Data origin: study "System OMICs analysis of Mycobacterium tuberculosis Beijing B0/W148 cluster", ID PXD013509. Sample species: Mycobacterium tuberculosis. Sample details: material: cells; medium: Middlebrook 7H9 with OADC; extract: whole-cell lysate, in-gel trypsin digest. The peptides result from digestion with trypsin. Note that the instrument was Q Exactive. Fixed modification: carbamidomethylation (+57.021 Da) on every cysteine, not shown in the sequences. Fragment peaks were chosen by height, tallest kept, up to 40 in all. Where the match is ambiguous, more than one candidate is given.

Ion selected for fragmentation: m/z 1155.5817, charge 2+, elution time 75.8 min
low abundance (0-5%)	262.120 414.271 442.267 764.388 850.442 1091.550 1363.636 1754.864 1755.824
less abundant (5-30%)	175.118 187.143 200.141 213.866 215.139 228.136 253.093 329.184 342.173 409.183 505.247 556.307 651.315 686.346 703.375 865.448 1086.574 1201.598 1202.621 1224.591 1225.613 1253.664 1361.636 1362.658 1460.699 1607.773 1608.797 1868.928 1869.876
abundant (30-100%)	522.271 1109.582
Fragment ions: {"175.12": "y1", "187.14": "a2", "200.14": "internal LN-CO", "215.14": "b2", "228.14": "internal LN", "253.09": "internal HD", "262.12": "internal NF", "329.18": "b3", "414.27": "a4", "442.27": "b4", "505.25": "y4-NH3", "522.27": "y4", "556.31": "b5", "651.32": "y5", "686.35": "b6-NH3", "703.38": "b6", "764.39": "y6", "850.44": "b7", "865.45": "y7", "1086.57": "b9", "1091.55": "y9-H2O", "1109.58": "y9", "1201.60": "b10", "1224.59": "y10", "1361.64": "y11", "1460.70": "y12", "1607.77": "y13", "1754.86": "y14", "1868.93": "y15"}
Call: TLNINFFVHDPFTLEPYSR, high, 99%
Modifications: none
Formula: C109H156N26O30
Calculated mass: 2309.1481 Da
Explained intensity: 82%
Organism: Mycobacterium tuberculosis